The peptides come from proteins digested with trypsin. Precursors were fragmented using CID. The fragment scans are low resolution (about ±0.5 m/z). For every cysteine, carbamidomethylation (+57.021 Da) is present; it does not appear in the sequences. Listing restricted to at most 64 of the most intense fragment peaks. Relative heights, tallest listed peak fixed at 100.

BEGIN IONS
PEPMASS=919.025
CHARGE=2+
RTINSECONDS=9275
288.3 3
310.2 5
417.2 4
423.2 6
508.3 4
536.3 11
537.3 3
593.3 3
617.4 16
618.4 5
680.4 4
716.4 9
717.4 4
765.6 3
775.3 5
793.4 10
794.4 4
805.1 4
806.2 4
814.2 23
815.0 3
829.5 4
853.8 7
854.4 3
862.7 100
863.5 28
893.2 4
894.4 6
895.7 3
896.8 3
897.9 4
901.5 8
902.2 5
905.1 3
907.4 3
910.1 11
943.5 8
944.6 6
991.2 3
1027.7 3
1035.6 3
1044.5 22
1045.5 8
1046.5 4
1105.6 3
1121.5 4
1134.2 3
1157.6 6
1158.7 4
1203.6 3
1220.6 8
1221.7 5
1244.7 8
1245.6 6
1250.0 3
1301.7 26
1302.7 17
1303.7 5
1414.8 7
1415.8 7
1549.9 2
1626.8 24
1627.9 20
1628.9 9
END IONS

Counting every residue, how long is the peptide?
Its length is 17 residues.

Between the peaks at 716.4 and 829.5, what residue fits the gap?
Delta = 113.1; match: leucine or isoleucine (L/I) (residue mass 113.1).

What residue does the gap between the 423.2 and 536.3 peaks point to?
Peak-to-peak difference 113.1; matches leucine or isoleucine (L/I), residue mass 113.1.

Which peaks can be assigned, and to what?
- y2, 288.3
- y3, 417.2
- y5, 617.4
- y6, 716.4
- y7, 829.5
- y8, 943.5
- y9, 1044.5
- y10, 1157.6
- y11, 1244.7
- y12, 1301.7
- y13, 1414.8
- y15, 1626.8
- y15²⁺, 814.2
- y16²⁺, 862.7
- b4, 423.2
- b5, 536.3
- b6, 593.3
- b7, 680.4
- b8, 793.4
- b9, 894.4
- b11, 1121.5
- b12, 1220.6
- b15, 1549.9
- b12-NH3, 1203.6
- a5, 508.3
- prec-H2O²⁺, 910.1
- b5 iso1, 537.3
- y5 iso1, 618.4
- y6 iso1, 717.4
- b8 iso1, 794.4
- y8 iso1, 944.6
- y9 iso1, 1045.5
- y10 iso1, 1158.7
- b12 iso1, 1221.7
- y11 iso1, 1245.6
- y12 iso1, 1302.7
- y13 iso1, 1415.8
- y15 iso1, 1627.9

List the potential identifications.
1. LPPDIGSLTNLVSLELR, probability 0.99

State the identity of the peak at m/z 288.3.
m/z 288.3 is labelled y2, which refers to the last 2 residues (LR), charge 1+.